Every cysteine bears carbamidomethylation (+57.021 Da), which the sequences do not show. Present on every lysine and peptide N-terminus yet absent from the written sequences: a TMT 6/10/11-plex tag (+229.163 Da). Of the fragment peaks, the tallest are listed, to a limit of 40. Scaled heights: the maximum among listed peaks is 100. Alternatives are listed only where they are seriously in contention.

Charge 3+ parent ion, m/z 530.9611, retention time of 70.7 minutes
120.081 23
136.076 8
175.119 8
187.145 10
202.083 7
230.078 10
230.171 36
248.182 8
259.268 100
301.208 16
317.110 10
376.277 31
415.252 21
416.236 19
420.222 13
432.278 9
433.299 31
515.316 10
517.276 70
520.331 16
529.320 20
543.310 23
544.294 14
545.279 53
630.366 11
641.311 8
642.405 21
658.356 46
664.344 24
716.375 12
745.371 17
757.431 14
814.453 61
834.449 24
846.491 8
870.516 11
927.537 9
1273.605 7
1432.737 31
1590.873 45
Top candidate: EGEIVGIFPSGTR
Assignment confidence: near certain
PTMs: only the fixed ones
Chemical formula: C68[13C]4H116N17[15N]O22
Monoisotopic mass: 1589.8616 Da
Observed mass: 1589.861 Da
Order not shown by the fragments: E1-G2, I4-V5, S10-T12
Assigned peaks: immonium F = 120.081 | y1 = 175.119 | cleaved tag = 230.171 | b2 = 416.236 | y4 = 420.222 | y5 = 517.276 | b3 = 545.279 | y6 = 664.344 | b5 = 757.431 | b6 = 814.453 | y8 = 834.449 | b7 = 927.537 | precursor = 1590.873
Another precursor seems to contribute: AIDLLDEAGSK (3+), giving y1 = 376.277 | y3 = 520.331 | b3 = 529.320 | b4 = 642.405 | b6 = 870.516

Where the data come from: The analysed material came from Bacillus subtilis PY79. The sample was digested using trypsin. Acquired on Orbitrap Fusion.